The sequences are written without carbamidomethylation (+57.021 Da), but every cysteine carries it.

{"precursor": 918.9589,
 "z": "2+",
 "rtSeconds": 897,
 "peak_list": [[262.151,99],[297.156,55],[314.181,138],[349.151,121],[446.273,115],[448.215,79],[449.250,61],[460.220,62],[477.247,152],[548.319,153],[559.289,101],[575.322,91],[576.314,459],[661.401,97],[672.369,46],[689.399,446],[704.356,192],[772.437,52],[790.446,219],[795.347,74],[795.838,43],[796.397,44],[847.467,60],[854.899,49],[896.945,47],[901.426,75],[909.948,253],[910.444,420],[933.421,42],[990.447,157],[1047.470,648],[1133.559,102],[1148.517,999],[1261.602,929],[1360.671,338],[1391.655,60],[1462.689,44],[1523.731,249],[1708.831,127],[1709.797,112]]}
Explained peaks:
y2: 262.15
y4: 446.27
y5: 575.32
y6: 704.36
y8: 933.42
y9: 990.45
y10: 1047.47
y11: 1148.52
y12: 1261.60
y13: 1360.67
y14: 1523.73
y16: 1708.83
b3: 314.18
b4: 477.25
b5: 576.31
b6: 689.40
b7: 790.45
b8: 847.47
b11: 1133.56
b13: 1391.66
b14: 1462.69
b3-NH3: 297.16
b4-NH3: 460.22
b5-NH3: 559.29
b6-NH3: 672.37
b7-H2O: 772.44
a4: 449.25
a5: 548.32
a6: 661.40
precursor-H2O++: 909.95
precursor-NH3++: 910.44
int GQY: 349.15
Peptide: KGQYVITGGNDEEAISR
ID confidence: high
Modified residues: none
Chemical formula: C77H125N23O29
Mass error: +1.0 ppm
Backbone bonds with an ion: 13 of 16
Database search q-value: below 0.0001

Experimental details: The sample originates from Myxococcus xanthus. The sample: material: cells; treatment: biotin 100 µM and cephalexin 35 µg/ml; time: 4 h; medium: 1% CTT liquid medium; extract: streptavidin enrichment of biotinylated proteins, on-bead tryptic digest. For digestion, trypsin was used. Fragment spectra were generated by HCD and measured on Orbitrap Exploris 480.